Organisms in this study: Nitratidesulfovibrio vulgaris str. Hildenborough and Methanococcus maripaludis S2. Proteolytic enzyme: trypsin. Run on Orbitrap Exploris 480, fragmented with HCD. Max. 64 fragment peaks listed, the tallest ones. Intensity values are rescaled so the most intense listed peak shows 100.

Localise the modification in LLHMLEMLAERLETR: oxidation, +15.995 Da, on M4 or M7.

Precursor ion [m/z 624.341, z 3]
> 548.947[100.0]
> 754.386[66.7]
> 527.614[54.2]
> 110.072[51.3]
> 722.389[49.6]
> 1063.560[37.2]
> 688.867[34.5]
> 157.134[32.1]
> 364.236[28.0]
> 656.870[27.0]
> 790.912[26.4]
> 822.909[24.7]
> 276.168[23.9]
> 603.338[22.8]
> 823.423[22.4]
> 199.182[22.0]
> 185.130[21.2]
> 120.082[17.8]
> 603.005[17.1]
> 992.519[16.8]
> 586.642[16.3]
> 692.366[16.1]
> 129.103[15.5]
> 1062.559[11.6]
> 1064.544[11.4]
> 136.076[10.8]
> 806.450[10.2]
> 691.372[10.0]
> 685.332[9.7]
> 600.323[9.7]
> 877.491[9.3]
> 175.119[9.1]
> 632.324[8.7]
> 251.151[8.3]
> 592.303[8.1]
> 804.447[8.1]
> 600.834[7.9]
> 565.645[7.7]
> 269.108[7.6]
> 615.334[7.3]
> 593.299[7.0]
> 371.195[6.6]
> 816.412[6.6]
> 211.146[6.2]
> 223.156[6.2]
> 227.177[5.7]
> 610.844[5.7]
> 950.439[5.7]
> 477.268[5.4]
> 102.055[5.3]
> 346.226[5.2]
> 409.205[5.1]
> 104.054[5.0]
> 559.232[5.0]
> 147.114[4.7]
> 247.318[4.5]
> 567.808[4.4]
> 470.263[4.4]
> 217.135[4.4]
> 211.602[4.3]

Localized to M7: LLHMLEM(ox)LAERLETR. Localization to M7 is in line with y9^2 at 567.808, y10^2 at 632.324 and y11^2 at 688.867; localization to M4 is not.

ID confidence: very high, 99%
Annotation:
102.055 imm E
104.054 imm M
110.072 imm H
175.119 y1
199.182 a2
227.177 b2
276.168 y2
346.226 b3-H2O
364.236 b3
477.268 b4-H2O
548.947 y13^3
567.808 y9^2
586.642 y14^3
600.323 y10-CH4SO^2
603.005 precursor-CH4SO^3
603.338 precursor-CH4SO^3 13C
632.324 y10^2
656.870 y11-CH4SO^2
688.867 y11^2
722.389 y12-CH4SO^2
754.386 y12^2
790.912 y13-CH4SO^2
822.909 y13^2